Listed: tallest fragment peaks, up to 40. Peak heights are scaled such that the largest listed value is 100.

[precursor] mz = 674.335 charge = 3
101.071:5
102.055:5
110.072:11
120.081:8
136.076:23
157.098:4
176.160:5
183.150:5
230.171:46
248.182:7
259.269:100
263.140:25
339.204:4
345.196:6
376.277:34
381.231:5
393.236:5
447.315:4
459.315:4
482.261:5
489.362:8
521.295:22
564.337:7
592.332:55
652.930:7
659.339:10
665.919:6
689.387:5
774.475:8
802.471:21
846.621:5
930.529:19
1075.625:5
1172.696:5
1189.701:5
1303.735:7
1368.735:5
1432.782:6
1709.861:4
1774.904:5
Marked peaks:
  592.33 b3
  230.17 tag ion
  263.14 y2
  136.08 Imm-Y
  521.30 b2
  802.47 b5
  930.53 b6
  120.08 Imm-F
  774.48 a5
  564.34 a3
  101.07 Imm-Q
  102.06 Imm-E
  393.24 b1
  689.39 b4
  339.20 internal-PIQ
First choice: [TMT6plex]-YQAPIQYSAEYQSPF (99%)
Chemical formula: C92[13C]4H134N19[15N]O28
Bond coverage: 7 of 14
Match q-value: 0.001
Observed mass: 2019.983 Da

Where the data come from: The sample analysed here came from Bacillus subtilis PY79. Peptides were produced with trypsin as the protease. Analysis was carried out on Orbitrap Fusion.